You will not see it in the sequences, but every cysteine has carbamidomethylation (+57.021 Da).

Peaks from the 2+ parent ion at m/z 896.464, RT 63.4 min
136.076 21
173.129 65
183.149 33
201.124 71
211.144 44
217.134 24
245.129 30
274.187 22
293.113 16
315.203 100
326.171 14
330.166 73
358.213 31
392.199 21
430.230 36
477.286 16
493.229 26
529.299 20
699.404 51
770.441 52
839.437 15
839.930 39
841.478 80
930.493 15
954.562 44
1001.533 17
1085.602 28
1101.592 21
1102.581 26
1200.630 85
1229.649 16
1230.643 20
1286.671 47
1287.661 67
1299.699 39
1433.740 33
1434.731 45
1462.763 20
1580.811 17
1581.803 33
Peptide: SLEYVDMLAAGIVDPAK (0.99)
Modifications: none
Formula: C80H130N18O26S
Bonds covered: 12 of 16
Organism: Synechocystis sp.
Observed mass: 1790.913 Da
Matched peaks:
315.203,y3
1200.630,y12
841.478,y9
330.166,b3
201.124,b2
173.129,a2
770.441,y8
699.404,y7
954.562,y10
1299.699,y13
430.230,y4
1085.602,y11
493.229,b4
136.076,Y immonium
1462.763,y14
529.299,y5
293.113,EY internal

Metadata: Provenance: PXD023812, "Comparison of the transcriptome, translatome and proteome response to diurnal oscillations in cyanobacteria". The sample originates from Synechocystis sp. PCC 6803 substr. GT-I. Experimental condition: strain: PCC 6803 substrain GT-I; material: cells; medium: BG-11; setting: turbidostat photobioreactor, artificial day-night light regime, 7% CO2. For digestion, trypsin was used. Spectra from Q Exactive HF, fragmentation method HCD.